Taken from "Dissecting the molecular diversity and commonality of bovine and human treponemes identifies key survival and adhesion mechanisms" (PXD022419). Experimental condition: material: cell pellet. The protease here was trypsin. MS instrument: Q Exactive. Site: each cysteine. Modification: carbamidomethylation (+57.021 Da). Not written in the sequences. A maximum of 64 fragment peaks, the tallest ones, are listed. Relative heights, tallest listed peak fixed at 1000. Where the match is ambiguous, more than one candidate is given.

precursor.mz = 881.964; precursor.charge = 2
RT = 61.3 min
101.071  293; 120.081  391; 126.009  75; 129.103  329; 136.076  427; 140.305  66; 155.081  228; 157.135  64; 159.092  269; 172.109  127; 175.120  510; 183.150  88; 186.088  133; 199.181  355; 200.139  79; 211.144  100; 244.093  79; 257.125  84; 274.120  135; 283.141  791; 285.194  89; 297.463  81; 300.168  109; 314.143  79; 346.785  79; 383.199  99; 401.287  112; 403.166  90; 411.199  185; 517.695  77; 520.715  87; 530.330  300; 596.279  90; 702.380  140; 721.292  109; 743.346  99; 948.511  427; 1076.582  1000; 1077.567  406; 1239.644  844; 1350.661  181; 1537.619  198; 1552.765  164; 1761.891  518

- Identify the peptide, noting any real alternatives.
  LPGQQYGAFVGDELIR
Match probability: 0.99

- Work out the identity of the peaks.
  101.071 (Q immonium); 120.081 (F immonium); 136.076 (Y immonium); 155.081 (int PG); 175.120 (y1); 183.150 (a2); 186.088 (int GQ); 211.144 (b2); 257.125 (int QQ); 283.141 (int PGQ); 401.287 (y3); 411.199 (int PGQQ); 530.330 (y4); 702.380 (y6); 948.511 (y8); 1076.582 (y10); 1239.644 (y11); 1350.661 (y12-NH3); 1552.765 (y14)

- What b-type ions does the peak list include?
  b2.

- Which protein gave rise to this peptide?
  Esterase (HMPREF9195_01513, A0AA87TEJ7, Treponema medium), residues 93 to 108.

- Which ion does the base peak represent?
  The annotation at m/z 1076.582 is y10, which stands for the last 10 residues (GAFVGDELIR), charge 1+.

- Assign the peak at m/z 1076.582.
  The m/z 1076.582 peak is y10, meaning the last 10 residues (GAFVGDELIR), charge 1+.